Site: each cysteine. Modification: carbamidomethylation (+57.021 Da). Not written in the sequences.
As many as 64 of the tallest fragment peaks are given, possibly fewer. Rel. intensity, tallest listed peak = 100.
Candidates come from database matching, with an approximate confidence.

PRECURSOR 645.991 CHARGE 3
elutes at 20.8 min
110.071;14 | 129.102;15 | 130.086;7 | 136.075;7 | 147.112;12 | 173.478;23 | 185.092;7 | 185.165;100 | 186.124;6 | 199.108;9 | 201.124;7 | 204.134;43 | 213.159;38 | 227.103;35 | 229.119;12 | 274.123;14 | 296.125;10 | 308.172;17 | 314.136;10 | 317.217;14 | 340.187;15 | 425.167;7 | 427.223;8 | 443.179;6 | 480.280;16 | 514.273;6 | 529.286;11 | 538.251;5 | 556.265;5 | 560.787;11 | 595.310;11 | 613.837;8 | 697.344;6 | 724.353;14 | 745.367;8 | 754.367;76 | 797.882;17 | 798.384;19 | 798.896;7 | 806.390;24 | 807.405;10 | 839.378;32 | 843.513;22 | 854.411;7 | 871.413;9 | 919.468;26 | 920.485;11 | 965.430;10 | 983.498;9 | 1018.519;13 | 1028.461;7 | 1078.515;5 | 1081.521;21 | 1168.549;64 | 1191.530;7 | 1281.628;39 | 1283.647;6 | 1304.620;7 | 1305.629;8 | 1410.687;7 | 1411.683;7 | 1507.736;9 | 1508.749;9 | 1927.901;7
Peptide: IVESPELSK[GG]DEDYLGK
Reliability: 99%
Molecular formula: C84H134N20O32
Theoretical neutral mass: 1934.9473 Da
Share of listed intensity explained: 68%
Bonds covered: 14 of 15
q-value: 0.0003
Protein match: SEC23-interacting protein (Sec23ip, G3X928)
Species: Mus musculus
Measured neutral mass: 1934.951 Da
Stretches of unproven order: I1-V2
Fragment assignments:
ion	m/z
y1	147.112
y2	204.134
y3	317.217
y4	480.280
y5	595.310
y6	724.353
y7	839.378
y8	1081.521
y9	1168.549
y10	1281.628
y11	1410.687
y12	1507.736
y12^2	754.367
y13^2	797.882
b2	213.159
y1-H2O	129.102
y1-NH3	130.086
y2-H2O	186.124
y12-H2O^2	745.367
a2	185.165
internal-SP	185.092
internal-PE-CO	199.108
internal-LS	201.124
internal-PE	227.103
internal-VE	229.119
internal-ESP-H2O	296.125
internal-ESP	314.136
internal-PEL	340.187
internal-ESPE	443.179
imm. Y	136.075
y13^2 M+1	798.384
y11 M+1	1411.683
y12 M+1	1508.749

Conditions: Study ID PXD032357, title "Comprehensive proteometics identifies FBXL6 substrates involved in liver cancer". This sample is of Mus musculus origin. The sample: material: liver tissue; health: hepatocellular carcinoma. Proteins were proteolysed with trypsin. Setup: Orbitrap Fusion, HCD.